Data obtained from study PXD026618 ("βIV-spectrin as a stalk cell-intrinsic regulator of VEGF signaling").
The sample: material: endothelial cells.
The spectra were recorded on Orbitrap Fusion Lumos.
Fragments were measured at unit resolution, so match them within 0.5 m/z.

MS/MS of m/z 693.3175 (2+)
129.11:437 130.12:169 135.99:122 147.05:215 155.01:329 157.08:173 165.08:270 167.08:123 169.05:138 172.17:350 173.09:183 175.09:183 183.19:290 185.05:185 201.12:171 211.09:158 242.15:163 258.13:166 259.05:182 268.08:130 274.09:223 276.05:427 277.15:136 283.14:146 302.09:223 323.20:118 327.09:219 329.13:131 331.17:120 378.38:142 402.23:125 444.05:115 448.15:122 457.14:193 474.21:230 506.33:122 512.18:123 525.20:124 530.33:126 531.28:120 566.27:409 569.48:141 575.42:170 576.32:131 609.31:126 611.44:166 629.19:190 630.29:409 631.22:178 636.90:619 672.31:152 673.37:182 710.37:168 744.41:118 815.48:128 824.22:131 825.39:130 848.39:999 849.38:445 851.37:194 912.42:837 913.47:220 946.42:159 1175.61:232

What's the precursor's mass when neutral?
It comes to 1384.620 Da, via (m/z − 1.00728) × 2.

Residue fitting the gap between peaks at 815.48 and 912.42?
That is a gap of 96.94, so it matches proline (P) (residue mass 97.05).

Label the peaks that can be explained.
175.09: y(1)+; 329.13: y(3)+; 630.29: y(6)+; 815.48: y(8)+; 912.42: y(9)+; 530.33: y(10)++; 173.09: b(2)+; 327.09: b(4)+; 474.21: b(5)+; 157.08: y(1)-H2O+; 155.01: b(2)-H2O+; 242.15: a(3)+; 631.22: y(6)+ M+1; 913.47: y(9)+ M+1

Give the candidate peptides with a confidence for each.
- GDPGFPGQPGM(ox)PGR (99%)